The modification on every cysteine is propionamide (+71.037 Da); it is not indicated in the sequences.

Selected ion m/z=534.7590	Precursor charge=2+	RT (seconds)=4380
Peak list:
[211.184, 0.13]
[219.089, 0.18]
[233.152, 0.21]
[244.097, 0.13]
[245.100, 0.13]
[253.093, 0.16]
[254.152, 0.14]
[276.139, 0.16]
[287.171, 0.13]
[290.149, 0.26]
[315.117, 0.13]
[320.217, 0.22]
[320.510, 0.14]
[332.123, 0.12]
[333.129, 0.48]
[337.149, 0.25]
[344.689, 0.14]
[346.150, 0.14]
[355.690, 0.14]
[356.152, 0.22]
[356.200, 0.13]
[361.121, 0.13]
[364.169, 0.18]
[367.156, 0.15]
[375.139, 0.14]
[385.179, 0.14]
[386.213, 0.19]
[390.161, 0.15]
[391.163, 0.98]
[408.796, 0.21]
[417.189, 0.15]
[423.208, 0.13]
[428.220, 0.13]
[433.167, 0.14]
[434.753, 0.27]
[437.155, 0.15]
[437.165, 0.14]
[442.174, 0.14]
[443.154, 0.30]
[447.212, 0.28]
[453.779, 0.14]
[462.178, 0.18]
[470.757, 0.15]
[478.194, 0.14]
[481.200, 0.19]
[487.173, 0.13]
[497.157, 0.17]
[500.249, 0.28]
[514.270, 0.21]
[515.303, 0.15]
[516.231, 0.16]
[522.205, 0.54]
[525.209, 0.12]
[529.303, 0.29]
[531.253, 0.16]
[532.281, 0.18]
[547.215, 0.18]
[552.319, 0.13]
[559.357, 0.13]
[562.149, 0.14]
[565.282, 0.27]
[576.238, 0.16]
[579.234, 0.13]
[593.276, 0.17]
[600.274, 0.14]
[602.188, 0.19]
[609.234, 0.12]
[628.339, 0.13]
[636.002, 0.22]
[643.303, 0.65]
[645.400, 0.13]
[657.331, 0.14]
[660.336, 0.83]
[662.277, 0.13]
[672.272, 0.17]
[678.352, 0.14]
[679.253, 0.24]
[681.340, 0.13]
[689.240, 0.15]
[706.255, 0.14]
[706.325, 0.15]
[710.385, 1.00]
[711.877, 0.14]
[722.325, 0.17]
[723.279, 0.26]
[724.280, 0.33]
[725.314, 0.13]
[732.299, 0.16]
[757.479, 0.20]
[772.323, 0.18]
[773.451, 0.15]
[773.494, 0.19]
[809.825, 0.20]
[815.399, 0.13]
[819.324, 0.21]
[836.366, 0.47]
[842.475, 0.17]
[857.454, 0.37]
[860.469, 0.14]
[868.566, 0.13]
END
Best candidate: NEFMSNILT - secure, 98%
Modifications: none
Elemental formula: C46H73N11O16S
Precursor mass error: +7.2 ppm
Bond coverage: 6 of 8
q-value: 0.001
From protein: Phosphatidylinositol 5-phosphate 4-kinase type-2 beta (PIP4K2B, P78356)
Protein positions: 408-416
Species: Homo sapiens
Order not fixed by the main ion series: N1-E2, L8-T9
Interpreted peaks:
ion	m/z
y2	233.152
b2	244.097
b3	391.163
b4	522.205
y5-H2O	529.303
b5	609.234
y6-H2O	660.336
y6	678.352
b6-NH3	706.255
b6	723.279
b7	836.366

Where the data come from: Sample organism: Homo sapiens. Sample conditions: material: cerebral cortex; clinical group: Alzheimer disease; extract: sarkosyl-insoluble fraction. The peptides result from digestion with trypsin. MS/MS acquired on timsTOF Pro.